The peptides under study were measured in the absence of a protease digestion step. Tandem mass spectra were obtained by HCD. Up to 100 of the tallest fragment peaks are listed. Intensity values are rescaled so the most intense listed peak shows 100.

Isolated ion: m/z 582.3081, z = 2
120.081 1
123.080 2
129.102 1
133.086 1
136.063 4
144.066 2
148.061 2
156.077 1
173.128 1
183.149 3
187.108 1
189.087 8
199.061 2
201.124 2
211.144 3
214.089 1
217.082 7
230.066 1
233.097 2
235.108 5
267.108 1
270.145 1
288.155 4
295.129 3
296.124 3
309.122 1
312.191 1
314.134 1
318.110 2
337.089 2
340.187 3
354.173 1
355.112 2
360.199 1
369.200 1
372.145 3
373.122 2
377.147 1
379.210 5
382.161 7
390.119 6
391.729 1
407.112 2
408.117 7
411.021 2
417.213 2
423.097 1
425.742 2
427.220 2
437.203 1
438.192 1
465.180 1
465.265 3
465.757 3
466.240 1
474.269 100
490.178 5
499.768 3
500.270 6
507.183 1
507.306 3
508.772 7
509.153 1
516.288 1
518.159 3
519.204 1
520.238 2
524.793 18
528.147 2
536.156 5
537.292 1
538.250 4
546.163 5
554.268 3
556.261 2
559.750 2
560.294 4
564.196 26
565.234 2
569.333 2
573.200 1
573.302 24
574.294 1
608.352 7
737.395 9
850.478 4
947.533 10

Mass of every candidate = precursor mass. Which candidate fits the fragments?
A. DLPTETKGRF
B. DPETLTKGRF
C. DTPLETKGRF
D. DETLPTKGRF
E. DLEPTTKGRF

Answer: C

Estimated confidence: 0.99
Peaks accounted for: 474.269 y8^2 | 573.302 precursor-18^2 | 524.793 y9^2 | 947.533 y8 | 737.395 y6 | 189.087 a2 | 608.352 y5 | 217.082 b2 | 379.210 y3 | 538.250 b5-18 | 850.478 y7 | 499.768 b9^2 | 507.306 y4 | 296.124 b3-18 | 465.757 y8-17^2 | 340.187 internal PLE | 211.144 internal PL | 465.265 y8-18^2 | 183.149 internal PL-28 | 569.333 internal PLETK | 556.261 b5 | 427.220 b4 | 425.742 y7^2 | 314.134 b3 | 369.200 y6^2 | 120.081 F immonium | 360.199 y6-18^2 | 312.191 internal TPL